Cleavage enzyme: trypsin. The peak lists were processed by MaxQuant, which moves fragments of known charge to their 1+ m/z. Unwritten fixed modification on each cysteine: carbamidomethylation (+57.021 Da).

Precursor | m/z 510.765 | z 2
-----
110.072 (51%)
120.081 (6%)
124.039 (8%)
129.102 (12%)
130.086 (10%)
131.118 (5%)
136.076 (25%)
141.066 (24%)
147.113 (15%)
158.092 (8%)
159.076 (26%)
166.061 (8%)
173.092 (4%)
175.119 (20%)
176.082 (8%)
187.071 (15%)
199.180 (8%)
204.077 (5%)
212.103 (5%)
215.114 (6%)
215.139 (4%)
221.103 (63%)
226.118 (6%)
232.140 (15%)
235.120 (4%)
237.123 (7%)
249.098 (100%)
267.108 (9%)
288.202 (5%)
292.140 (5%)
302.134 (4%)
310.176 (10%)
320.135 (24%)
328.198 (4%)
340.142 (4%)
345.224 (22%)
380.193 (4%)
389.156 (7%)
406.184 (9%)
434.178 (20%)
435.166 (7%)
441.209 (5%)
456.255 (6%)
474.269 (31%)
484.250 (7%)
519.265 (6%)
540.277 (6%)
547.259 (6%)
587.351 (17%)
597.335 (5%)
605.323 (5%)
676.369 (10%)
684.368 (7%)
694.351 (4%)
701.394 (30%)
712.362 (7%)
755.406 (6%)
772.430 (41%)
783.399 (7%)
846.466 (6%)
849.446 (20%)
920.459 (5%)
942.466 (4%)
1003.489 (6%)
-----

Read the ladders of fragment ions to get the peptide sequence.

Taking the precursor at m/z 510.765 with its charge of 2+, we get a neutral mass of 1019.515 Da.

y ladder from the C-terminus, baseline water + proton = 19.018:
y1 175.119: +156.101 = R
y2 232.140: +57.021 = G
y3 345.224: +113.084 = L/I
y4 474.269: +129.045 = E
y5 587.351: +113.082 = L/I
y6 701.394: +114.043 = N
y7 772.430: +71.036 = A
Beyond the last y ion, up to the whole peptide (MH+): 248.09 = maybe M(+15.99) + T; order not shown

The b series goes from the N-terminus, and its starting value is a proton (1.007):
b2 249.098: +248.091 = maybe M(+15.99) + T; order not shown
b3 320.135: +71.037 = A
b4 434.178: +114.043 = N
b5 547.259: +113.081 = L/I

From these steps alone: (248.091 Da)ANLELGR. L = Leu or Ile.

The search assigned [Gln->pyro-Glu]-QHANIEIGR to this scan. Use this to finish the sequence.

Gap 248.091 -> [Gln->pyro-Glu]-QH (248.091)
Calculated mass 1019.515 Da; observed 1019.515 Da.

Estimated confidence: 0.99
Labelled peaks: 110.072 -> immonium H, 158.092 -> y1-NH3, 175.119 -> y1, 215.114 -> y2-NH3, 221.103 -> a2, 232.140 -> y2, 249.098 -> b2, 292.140 -> a3, 320.135 -> b3, 328.198 -> y3-NH3, 345.224 -> y3, 406.184 -> a4, 434.178 -> b4, 456.255 -> y4-H2O, 474.269 -> y4, 519.265 -> a5, 547.259 -> b5, 587.351 -> y5, 684.368 -> y6-NH3, 701.394 -> y6, 755.406 -> y7-NH3, 772.430 -> y7